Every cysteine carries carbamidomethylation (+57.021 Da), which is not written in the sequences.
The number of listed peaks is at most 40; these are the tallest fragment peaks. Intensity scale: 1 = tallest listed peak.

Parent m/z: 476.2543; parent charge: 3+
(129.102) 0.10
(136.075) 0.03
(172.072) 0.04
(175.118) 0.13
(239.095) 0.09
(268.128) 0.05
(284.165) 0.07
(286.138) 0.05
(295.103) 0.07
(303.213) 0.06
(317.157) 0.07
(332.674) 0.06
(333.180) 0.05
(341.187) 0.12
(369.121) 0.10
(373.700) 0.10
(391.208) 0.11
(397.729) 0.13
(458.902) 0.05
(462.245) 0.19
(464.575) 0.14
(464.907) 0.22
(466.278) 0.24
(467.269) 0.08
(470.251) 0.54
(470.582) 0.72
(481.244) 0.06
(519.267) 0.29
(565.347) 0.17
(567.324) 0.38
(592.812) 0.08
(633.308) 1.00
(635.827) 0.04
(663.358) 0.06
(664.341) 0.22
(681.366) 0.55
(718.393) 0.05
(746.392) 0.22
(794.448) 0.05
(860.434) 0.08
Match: RSFAGNLNTYKR
Reliability: confident, 99%
Modifications: none | Theoretical neutral mass: 1425.7477 Da | Share of listed intensity explained: 82% | Backbone bonds with an ion: 10 of 11 | Precursor neutral mass: 1425.741 Da | Order taken from the database: S2-F3
Annotated peaks:
175.118: y1
303.213: y2
466.278: y3
567.324: y4
284.165: y4²⁺
681.366: y5
341.187: y5²⁺
794.448: y6
397.729: y6²⁺
635.827: y11²⁺
391.208: b3
462.245: b4
519.267: b5
633.308: b6
317.157: b6²⁺
746.392: b7
373.700: b7²⁺
860.434: b8
481.244: b9²⁺
663.358: y5-H2O
664.341: y5-NH3
332.674: y5-NH3²⁺
718.393: a7
470.251: precursor-H2O³⁺
470.582: precursor-NH3³⁺
172.072: int(GN)
136.075: imm(Y)

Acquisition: Derived from Homo sapiens. Ions fragmented via HCD.